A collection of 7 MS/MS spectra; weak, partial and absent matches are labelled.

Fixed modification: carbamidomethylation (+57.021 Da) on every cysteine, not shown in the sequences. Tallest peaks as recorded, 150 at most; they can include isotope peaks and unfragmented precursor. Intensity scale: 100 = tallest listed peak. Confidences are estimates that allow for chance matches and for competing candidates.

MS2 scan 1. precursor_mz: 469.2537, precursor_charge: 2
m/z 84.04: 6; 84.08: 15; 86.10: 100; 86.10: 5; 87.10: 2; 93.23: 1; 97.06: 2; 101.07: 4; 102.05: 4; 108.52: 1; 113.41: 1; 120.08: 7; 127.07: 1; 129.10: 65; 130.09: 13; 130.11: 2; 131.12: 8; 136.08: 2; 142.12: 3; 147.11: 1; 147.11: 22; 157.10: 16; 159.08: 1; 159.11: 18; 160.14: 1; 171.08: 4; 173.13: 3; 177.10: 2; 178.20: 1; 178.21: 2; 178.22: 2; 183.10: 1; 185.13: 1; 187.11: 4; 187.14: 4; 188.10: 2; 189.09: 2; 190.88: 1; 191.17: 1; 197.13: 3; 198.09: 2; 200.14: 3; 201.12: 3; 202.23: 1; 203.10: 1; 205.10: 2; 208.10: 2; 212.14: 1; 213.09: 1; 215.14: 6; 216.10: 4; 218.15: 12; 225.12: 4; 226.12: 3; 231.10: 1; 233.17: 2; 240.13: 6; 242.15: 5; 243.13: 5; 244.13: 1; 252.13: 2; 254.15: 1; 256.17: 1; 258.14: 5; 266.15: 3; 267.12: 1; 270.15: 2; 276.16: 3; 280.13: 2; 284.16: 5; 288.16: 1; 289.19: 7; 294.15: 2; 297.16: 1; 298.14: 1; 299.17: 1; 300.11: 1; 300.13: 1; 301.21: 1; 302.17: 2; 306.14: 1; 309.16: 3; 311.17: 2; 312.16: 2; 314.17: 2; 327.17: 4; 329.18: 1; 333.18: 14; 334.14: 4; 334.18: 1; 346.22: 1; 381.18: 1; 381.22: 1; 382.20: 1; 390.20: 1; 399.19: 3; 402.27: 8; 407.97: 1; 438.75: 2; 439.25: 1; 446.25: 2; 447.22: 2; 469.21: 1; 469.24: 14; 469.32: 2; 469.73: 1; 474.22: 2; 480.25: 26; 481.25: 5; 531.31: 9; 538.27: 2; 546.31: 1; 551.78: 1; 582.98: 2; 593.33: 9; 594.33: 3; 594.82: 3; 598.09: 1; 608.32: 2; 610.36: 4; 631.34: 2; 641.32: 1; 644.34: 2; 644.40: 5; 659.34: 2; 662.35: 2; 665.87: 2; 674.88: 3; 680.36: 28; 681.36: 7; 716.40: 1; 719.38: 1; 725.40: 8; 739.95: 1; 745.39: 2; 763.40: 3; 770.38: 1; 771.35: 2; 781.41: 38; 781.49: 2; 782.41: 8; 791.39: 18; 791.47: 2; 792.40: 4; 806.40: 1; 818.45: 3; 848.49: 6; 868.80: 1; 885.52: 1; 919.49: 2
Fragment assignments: {"84.04": "immonium E-H2O", "84.08": "immonium K-NH3", "86.10": "immonium L/I", "87.10": "immonium L/I M+1", "102.05": "immonium E", "120.08": "immonium F", "129.10": "y1-H2O", "130.09": "y1-NH3", "130.11": "y1-H2O M+1", "147.11": "y1", "171.08": "internal TS-H2O", "173.13": "internal SI-CO", "177.10": "internal FG-CO", "189.09": "internal TS", "201.12": "internal SI", "205.10": "internal FG", "258.14": "y2-H2O", "276.16": "y2", "284.16": "internal TSI-H2O", "302.17": "internal TSI", "333.18": "y3", "334.14": "internal FGE", "334.18": "y3 M+1", "382.20": "y7-H2O(2+)", "447.22": "internal IFGE", "480.25": "y4", "481.25": "y4 M+1", "593.33": "y5", "594.33": "y5 M+1", "662.35": "y6-H2O", "680.36": "y6", "681.36": "y6 M+1", "763.40": "y7-H2O", "781.41": "y7", "782.41": "y7 M+1"}
Peptide: (ac)-LTSIFGEK at M+1 (prob. 0.90)
Bonds covered: 7 of 7

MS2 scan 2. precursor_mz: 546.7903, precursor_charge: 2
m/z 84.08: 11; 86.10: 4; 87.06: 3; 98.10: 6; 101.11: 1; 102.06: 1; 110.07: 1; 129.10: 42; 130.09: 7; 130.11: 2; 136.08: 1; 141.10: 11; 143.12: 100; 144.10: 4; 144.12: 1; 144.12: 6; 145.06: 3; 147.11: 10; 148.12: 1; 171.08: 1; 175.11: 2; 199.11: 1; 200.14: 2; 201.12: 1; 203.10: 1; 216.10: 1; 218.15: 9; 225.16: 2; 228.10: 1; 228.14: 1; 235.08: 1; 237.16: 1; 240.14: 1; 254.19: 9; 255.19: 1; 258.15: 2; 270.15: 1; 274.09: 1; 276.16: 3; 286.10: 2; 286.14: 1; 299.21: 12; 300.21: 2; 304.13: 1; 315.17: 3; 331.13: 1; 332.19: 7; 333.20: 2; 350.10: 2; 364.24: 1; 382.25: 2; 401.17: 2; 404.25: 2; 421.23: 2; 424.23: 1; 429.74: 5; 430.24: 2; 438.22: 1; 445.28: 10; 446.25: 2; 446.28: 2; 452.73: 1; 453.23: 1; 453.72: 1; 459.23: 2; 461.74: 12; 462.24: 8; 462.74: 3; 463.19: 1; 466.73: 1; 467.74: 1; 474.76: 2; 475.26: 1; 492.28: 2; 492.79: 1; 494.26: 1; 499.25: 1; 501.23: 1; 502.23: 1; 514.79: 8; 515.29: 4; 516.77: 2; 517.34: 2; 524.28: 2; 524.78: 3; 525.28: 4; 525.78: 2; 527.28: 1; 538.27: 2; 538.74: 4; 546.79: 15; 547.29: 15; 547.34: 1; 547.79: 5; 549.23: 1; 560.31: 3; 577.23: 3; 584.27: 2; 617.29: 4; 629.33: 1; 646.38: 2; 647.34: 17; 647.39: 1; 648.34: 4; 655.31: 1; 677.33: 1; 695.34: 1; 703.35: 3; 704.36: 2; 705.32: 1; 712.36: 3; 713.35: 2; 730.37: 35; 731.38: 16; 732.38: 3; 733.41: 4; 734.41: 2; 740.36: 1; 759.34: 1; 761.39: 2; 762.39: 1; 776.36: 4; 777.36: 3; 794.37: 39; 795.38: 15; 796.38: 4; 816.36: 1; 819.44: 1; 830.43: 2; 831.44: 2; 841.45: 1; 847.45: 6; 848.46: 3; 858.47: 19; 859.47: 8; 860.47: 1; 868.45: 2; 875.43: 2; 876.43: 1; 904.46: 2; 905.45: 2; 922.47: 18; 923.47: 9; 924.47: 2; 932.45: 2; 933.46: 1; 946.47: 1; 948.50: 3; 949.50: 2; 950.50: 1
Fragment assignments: {"84.08": "immonium K-NH3", "86.10": "immonium L/I", "87.06": "immonium N", "101.11": "immonium K", "102.06": "immonium E", "129.10": "y1-H2O", "130.09": "y1-NH3", "130.11": "y1-H2O M+1", "143.12": "a2", "144.12": "a2 M+1", "147.11": "y1", "148.12": "y1 M+1", "240.14": "internal EK-H2O", "258.15": "internal EK", "299.21": "b3", "300.21": "b3 M+1", "315.17": "y5-H2O(2+)", "382.25": "b4-CH4SO", "429.74": "y7-CH4SO(2+)", "430.24": "y7-CH4SO(2+) M+1", "446.25": "b4", "452.73": "y7-H2O(2+)", "453.23": "y7-NH3(2+)", "453.72": "y7-NH3(2+) M+1", "461.74": "y7(2+)", "462.24": "y7(2+) M+1", "462.74": "y7(2+) M+2", "501.23": "internal EEKN", "514.79": "p-CH4SO(2+)", "515.29": "p-CH4SO(2+) M+1", "538.27": "p-NH3(2+)", "546.79": "p(2+)", "547.29": "p(2+) M+1", "547.79": "p(2+) M+2", "629.33": "y5-H2O", "647.34": "y5", "648.34": "y5 M+1", "730.37": "y6-CH4SO", "731.38": "y6-CH4SO M+1", "732.38": "y6-CH4SO M+2", "776.36": "y6-H2O", "777.36": "y6-H2O M+1", "794.37": "y6", "795.38": "y6 M+1", "796.38": "y6 M+2", "858.47": "y7-CH4SO", "859.47": "y7-CH4SO M+1", "860.47": "y7-CH4SO M+2", "904.46": "y7-H2O", "905.45": "y7-NH3", "922.47": "y7", "923.47": "y7 M+1", "924.47": "y7 M+2", "946.47": "b8"}
Peptide: GIKM(ox)EEKNK (prob. 0.99)
Bonds covered: 4 of 8

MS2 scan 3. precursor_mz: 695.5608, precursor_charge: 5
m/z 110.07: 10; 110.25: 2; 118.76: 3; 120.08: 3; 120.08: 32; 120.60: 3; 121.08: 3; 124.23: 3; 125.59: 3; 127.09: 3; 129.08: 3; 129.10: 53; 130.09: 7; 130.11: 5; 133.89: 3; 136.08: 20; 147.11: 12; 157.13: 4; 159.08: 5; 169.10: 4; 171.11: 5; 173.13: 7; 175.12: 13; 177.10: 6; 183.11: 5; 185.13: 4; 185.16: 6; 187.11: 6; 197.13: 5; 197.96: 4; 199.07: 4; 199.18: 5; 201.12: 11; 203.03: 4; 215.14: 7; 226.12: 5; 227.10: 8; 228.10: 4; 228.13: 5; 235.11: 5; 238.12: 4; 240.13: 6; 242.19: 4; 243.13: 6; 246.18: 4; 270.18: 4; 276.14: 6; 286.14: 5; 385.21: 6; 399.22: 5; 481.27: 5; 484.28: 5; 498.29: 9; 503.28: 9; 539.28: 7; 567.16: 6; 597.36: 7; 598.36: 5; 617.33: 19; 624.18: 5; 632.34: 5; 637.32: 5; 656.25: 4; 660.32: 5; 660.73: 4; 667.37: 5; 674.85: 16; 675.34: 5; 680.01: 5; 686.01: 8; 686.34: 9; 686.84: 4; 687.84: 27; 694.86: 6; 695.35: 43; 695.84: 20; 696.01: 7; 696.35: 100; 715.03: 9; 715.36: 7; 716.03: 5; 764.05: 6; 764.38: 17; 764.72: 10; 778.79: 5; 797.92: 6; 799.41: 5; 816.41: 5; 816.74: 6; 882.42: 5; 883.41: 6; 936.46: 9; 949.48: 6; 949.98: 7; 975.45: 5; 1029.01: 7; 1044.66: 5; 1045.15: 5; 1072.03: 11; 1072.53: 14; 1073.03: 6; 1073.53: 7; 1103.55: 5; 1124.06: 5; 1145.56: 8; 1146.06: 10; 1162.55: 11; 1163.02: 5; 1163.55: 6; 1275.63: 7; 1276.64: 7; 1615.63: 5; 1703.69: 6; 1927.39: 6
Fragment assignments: no ion series assigned
Peptide: no confident match

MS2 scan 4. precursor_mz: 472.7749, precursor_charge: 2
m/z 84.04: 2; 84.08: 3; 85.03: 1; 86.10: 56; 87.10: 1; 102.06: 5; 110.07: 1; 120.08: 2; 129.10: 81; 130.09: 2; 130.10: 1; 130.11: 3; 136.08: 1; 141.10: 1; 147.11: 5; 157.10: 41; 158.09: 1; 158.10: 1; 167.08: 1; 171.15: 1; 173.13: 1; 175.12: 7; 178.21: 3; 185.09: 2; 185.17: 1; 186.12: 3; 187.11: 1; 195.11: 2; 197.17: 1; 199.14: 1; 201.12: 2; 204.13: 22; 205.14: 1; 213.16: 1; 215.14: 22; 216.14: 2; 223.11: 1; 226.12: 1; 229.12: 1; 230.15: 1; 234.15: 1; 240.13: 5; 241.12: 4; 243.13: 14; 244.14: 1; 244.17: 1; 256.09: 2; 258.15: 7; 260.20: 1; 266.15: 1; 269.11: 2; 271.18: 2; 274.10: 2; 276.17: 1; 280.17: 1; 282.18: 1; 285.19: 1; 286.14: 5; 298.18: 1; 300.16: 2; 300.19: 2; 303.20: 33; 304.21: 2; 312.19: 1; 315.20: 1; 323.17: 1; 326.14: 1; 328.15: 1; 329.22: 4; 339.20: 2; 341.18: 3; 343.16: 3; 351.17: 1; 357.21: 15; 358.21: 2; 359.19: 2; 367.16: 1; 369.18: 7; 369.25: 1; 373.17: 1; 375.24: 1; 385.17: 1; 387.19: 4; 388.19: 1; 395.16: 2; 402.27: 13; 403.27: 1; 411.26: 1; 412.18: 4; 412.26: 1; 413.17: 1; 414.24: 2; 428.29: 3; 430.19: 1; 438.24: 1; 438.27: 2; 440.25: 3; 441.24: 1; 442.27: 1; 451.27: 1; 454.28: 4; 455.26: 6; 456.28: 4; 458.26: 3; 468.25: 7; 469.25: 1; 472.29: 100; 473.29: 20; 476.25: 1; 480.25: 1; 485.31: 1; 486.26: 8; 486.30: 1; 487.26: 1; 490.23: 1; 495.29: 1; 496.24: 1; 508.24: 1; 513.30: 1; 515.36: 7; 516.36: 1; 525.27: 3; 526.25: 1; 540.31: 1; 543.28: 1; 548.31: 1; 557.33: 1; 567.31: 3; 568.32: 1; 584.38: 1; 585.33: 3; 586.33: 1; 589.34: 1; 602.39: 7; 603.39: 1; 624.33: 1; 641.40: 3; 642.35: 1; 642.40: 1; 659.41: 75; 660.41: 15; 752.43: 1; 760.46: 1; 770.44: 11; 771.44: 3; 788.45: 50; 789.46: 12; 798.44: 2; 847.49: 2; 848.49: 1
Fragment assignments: {"84.08": "immonium K-NH3", "86.10": "immonium L/I", "87.10": "immonium L/I M+1", "129.10": "y1-H2O", "130.09": "y1-NH3", "130.11": "y1-H2O M+1", "147.11": "y1", "186.12": "b2", "187.11": "y2-NH3", "204.13": "y2", "205.14": "y2 M+1", "282.18": "b3-NH3", "285.19": "y3-H2O", "303.20": "y3", "304.21": "y3 M+1", "414.24": "b4", "513.30": "y5-H2O", "624.33": "b6-H2O", "642.35": "b6", "770.44": "a8", "771.44": "a8 M+1", "798.44": "b8"}
Peptide: KGIN(deam)DLVGK (prob. 0.99)
Bonds covered: 5 of 8

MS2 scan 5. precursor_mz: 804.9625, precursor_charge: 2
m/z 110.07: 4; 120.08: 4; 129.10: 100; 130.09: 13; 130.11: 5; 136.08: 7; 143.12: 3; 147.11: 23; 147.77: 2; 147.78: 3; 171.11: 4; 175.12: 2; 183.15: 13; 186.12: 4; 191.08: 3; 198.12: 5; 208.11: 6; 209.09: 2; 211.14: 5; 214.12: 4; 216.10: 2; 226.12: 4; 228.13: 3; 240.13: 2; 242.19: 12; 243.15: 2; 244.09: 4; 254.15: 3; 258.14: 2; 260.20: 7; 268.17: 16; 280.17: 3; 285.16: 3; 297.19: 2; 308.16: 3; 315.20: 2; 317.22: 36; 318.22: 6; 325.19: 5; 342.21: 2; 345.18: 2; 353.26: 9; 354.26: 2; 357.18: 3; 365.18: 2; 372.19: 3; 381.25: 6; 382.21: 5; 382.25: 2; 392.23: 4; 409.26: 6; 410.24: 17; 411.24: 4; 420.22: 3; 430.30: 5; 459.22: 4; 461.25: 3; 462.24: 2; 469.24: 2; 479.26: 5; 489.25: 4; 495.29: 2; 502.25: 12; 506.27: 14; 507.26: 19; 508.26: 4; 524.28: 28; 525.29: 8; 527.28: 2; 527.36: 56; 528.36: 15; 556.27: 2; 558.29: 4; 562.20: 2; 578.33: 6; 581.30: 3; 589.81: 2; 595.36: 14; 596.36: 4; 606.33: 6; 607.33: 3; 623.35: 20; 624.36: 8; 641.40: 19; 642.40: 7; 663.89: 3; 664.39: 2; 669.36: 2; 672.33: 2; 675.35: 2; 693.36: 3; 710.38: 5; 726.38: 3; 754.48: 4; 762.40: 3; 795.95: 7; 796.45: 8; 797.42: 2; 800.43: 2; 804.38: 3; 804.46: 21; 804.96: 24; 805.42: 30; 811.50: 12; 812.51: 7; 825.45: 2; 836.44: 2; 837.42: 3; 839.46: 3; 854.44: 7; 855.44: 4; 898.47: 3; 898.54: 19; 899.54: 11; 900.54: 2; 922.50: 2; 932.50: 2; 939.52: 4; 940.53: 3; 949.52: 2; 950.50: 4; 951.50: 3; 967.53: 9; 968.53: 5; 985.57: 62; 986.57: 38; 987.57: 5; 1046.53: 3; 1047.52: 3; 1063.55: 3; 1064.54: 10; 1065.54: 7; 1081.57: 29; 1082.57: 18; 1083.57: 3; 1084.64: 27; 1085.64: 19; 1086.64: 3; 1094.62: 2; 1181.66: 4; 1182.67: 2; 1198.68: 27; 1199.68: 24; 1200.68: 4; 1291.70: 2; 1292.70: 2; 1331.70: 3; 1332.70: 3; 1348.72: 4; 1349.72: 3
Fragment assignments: {"129.10": "y1-H2O", "130.09": "y1-NH3", "130.11": "y1-H2O M+1", "143.12": "internal GL-CO", "147.11": "y1", "171.11": "internal GL", "183.15": "internal PI-CO", "186.12": "internal NV-CO", "211.14": "internal PI", "214.12": "internal NV", "228.13": "internal IN", "240.13": "internal SGI-H2O", "242.19": "y2-H2O", "243.15": "internal KN", "254.15": "a3", "258.14": "internal SGI", "260.20": "y2", "268.17": "internal PIG", "285.16": "internal GIN", "317.22": "y3", "318.22": "y3 M+1", "325.19": "internal INP", "342.21": "internal KNV", "345.18": "internal SSGI", "372.19": "internal SGIN", "381.25": "internal PIGI", "382.21": "internal GINP", "382.25": "internal PIGI M+1", "392.23": "b4-H2O", "410.24": "b4", "411.24": "b4 M+1", "430.30": "y4", "506.27": "b5-H2O", "507.26": "b5-NH3", "508.26": "b5-NH3 M+1", "524.28": "b5", "525.29": "b5 M+1", "527.36": "y5", "528.36": "y5 M+1", "581.30": "b12-NH3(2+)", "589.81": "b12(2+)", "595.36": "a6", "596.36": "a6 M+1", "606.33": "b6-NH3", "607.33": "b6-NH3 M+1", "623.35": "b6", "624.36": "b6 M+1", "641.40": "y6", "642.40": "y6 M+1", "663.89": "y13(2+)", "664.39": "y13(2+) M+1", "693.36": "b7-NH3", "710.38": "b7", "754.48": "y7", "795.95": "p-NH3(2+)", "796.45": "p-NH3(2+) M+1", "797.42": "b8", "804.46": "p(2+)", "804.96": "p(2+) M+1", "811.50": "y8", "812.51": "y8 M+1", "836.44": "b9-H2O", "837.42": "b9-NH3", "854.44": "b9", "855.44": "b9 M+1", "898.54": "y9", "899.54": "y9 M+1", "900.54": "y9 M+2", "939.52": "a10", "940.53": "a10 M+1", "949.52": "b10-H2O", "950.50": "b10-NH3", "951.50": "b10-NH3 M+1", "967.53": "b10", "968.53": "b10 M+1", "985.57": "y10", "986.57": "y10 M+1", "987.57": "y10 M+2", "1063.55": "b11-H2O", "1064.54": "b11-NH3", "1065.54": "b11-NH3 M+1", "1081.57": "b11", "1082.57": "b11 M+1", "1083.57": "b11 M+2", "1084.64": "y11", "1085.64": "y11 M+1", "1086.64": "y11 M+2", "1181.66": "y12-NH3", "1182.67": "y12-NH3 M+1", "1198.68": "y12", "1199.68": "y12 M+1", "1200.68": "y12 M+2", "1291.70": "b13", "1292.70": "b13 M+1", "1331.70": "b14-NH3", "1332.70": "b14-NH3 M+1", "1348.72": "b14", "1349.72": "b14 M+1"}
Peptide: (pyro)-EGLKNVSSGINPIGIK at M+1 (prob. 0.99)
Bonds covered: 13 of 15

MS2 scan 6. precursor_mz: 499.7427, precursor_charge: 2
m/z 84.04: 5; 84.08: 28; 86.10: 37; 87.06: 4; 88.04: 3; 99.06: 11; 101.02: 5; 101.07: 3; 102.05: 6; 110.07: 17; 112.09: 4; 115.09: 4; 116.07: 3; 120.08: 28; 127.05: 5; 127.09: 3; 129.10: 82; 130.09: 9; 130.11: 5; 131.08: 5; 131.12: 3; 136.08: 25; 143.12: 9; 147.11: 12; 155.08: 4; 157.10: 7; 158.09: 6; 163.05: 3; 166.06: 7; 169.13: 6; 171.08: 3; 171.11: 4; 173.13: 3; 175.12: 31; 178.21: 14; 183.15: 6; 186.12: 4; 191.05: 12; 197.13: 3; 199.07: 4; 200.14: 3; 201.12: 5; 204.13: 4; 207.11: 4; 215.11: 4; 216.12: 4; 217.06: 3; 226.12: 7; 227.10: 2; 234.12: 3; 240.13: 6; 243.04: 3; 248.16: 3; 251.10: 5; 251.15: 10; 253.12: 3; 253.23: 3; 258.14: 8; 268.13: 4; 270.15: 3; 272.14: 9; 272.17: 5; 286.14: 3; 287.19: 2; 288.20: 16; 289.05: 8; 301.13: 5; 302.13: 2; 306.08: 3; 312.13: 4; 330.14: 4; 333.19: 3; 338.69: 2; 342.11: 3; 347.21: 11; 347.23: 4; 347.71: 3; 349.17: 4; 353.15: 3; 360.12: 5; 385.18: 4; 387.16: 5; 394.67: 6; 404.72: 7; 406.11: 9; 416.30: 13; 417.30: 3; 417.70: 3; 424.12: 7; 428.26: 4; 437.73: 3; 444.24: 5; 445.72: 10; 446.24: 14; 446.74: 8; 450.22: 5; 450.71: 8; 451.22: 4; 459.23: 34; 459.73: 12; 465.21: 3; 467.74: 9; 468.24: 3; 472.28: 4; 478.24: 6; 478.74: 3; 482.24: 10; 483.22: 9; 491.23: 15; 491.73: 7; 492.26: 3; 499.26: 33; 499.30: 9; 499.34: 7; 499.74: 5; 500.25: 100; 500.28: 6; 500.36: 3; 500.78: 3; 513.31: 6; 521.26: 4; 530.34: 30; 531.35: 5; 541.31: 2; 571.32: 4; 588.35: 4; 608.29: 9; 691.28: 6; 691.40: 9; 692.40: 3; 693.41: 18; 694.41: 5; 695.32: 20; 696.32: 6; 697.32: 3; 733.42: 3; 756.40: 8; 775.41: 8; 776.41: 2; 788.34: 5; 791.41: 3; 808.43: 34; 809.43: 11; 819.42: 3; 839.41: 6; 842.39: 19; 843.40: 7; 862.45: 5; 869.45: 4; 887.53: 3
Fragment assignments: {"84.08": "immonium K-NH3", "86.10": "immonium L/I", "87.06": "immonium N", "88.04": "immonium D", "112.09": "immonium R-NH3", "136.08": "immonium Y", "158.09": "y1-NH3", "175.12": "y1", "288.20": "y2", "338.69": "y5-NH3(2+)", "347.21": "y5(2+)", "347.71": "y5(2+) M+1", "404.72": "y6(2+)", "416.30": "y3", "417.30": "y3 M+1", "513.31": "y4-NH3", "530.34": "y4", "531.35": "y4 M+1", "693.41": "y5", "694.41": "y5 M+1", "791.41": "y6-NH3", "808.43": "y6", "809.43": "y6 M+1"}
Peptide: (ac)-M(ox)DYNKLR at M+1 (prob. 0.99)
Bonds covered: 6 of 6

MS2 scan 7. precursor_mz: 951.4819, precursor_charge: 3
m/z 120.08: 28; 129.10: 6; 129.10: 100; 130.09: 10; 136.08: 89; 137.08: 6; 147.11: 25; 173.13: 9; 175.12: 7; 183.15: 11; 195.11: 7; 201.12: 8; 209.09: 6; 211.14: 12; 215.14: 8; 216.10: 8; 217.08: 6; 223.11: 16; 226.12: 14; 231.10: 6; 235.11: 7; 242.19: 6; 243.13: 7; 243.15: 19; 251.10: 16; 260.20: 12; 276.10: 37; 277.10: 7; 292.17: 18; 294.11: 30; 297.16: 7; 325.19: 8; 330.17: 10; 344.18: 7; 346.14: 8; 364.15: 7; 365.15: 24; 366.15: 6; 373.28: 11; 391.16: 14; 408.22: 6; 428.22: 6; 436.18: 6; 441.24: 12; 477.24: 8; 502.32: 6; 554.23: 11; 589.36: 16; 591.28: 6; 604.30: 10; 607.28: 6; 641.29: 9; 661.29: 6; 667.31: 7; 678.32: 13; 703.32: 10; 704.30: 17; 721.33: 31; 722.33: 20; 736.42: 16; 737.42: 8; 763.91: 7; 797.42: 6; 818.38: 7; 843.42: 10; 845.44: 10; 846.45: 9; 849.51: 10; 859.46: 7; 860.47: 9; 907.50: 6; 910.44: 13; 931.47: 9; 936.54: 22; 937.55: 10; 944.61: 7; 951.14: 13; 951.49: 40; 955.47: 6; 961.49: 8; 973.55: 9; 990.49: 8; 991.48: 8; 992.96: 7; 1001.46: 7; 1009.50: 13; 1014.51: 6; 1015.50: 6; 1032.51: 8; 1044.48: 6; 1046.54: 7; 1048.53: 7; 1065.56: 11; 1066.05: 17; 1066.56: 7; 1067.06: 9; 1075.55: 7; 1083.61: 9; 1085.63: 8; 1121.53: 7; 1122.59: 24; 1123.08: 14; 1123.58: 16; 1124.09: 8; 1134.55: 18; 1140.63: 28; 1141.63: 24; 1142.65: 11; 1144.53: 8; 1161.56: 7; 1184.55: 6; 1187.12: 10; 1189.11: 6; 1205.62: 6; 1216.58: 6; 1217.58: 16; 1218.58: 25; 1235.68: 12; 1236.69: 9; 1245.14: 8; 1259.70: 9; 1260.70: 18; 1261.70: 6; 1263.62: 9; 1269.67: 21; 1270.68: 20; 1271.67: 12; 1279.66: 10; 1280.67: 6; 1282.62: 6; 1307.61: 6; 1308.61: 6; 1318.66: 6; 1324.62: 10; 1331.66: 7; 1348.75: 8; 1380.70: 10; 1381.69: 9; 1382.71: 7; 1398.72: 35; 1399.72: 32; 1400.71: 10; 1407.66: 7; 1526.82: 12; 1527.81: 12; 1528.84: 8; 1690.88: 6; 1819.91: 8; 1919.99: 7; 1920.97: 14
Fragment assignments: no ion series assigned
Peptide: no reliable match

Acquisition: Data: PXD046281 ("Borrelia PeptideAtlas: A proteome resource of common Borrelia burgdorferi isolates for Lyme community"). Source species: Borreliella burgdorferi.